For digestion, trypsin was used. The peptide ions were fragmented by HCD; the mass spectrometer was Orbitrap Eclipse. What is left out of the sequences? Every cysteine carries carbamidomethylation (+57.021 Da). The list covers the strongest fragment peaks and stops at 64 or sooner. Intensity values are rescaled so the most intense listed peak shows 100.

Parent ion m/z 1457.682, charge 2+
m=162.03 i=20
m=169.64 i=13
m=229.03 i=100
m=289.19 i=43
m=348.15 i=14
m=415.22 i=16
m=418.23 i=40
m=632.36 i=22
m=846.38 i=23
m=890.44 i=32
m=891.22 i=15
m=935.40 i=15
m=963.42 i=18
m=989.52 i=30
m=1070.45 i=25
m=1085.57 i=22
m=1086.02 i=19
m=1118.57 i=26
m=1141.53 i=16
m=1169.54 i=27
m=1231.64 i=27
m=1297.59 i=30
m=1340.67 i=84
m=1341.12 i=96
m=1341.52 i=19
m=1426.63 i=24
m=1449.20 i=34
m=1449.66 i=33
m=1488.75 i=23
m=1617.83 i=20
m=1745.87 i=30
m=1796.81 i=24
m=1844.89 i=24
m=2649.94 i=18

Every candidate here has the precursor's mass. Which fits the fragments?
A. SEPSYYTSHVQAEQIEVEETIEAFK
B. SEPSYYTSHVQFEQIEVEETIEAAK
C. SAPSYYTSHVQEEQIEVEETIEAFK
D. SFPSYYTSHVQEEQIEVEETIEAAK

Candidate D: SFPSYYTSHVQEEQIEVEETIEAAK. Ion types: b and y; matched: 0 for A, 11 for B, 0 for C and 17 for D.

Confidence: almost certain, 99%
Peak identities: 289.19 -> y3, 348.15 -> int. PSY, 415.22 -> int. TIEA, 418.23 -> y4, 632.36 -> y6, 846.38 -> b7, 890.44 -> y8, 963.42 -> b16++, 989.52 -> y9, 1070.45 -> b9, 1118.57 -> y10, 1141.53 -> a10, 1169.54 -> b10, 1231.64 -> y11, 1297.59 -> b11, 1426.63 -> b12, 1449.20 -> precursor-NH3++, 1488.75 -> y13, 1745.87 -> y15, 1796.81 -> b15, 1844.89 -> y16